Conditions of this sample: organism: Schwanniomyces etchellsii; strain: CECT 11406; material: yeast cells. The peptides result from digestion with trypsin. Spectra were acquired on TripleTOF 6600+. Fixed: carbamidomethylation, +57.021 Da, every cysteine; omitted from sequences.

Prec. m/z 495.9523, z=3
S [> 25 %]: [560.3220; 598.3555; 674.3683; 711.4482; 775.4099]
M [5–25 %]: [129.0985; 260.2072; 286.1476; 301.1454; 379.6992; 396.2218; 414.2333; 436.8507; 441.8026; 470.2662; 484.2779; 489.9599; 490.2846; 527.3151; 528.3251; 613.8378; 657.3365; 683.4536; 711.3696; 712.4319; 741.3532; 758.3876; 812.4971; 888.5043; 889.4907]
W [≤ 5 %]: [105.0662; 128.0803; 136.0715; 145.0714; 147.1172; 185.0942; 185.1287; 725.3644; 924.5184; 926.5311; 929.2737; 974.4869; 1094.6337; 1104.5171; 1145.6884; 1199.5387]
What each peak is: y4 at 560.32; y5 +N at 674.37; y6 +T at 775.41; y7 +L at 888.50; b4 at 414.23; b5 +L at 527.32; b6 +A at 598.36; b7 +L at 711.45; b8 +T at 812.50; b9 +N at 926.53; b11^2 +WN at 613.84; y5-NH3 at 657.34; y6-NH3 at 758.39; y6-NH3^2 at 379.70; b4-H2O at 396.22; a7 at 683.45; prec-H2O^3 at 489.96; prec-NH3^3 at 490.28; int. LA at 185.13
Peptide: KLGDLALTNWNIK (confidence 0.99)
Matched intensity: 75%
Bonds covered: 7 of 12
Precursor neutral mass: 1484.835 Da
Stretches of unproven order: K1-D4, W10-N11, I12-K13